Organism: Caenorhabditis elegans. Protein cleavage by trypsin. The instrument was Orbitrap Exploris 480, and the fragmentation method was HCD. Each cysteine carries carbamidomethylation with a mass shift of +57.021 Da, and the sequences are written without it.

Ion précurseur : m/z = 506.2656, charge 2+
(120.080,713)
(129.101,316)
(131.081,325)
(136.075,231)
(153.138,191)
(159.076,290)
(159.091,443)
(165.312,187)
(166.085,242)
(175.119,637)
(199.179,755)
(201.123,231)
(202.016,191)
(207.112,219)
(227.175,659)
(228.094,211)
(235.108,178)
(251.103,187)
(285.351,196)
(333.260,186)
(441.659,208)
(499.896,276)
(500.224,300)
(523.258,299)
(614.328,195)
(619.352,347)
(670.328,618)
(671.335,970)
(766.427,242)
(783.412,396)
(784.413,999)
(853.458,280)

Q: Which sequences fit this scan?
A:
1. SASFLPSFR (confident)

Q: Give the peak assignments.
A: 120.080 = immonium F | 175.119 = y1 | 619.352 = y5 | 131.081 = a2 | 159.076 = b2 | 853.458 = y7 | 766.427 = y6 | 228.094 = b3-H2O

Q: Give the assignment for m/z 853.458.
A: m/z 853.458, ion y7, the last 7 residues (SFLPSFR), charge 1+.

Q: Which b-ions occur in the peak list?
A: b2.

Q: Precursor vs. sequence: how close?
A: theoretical_mz=506.2665; error=-1.9 ppm.

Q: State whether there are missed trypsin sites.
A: The peptide contains none.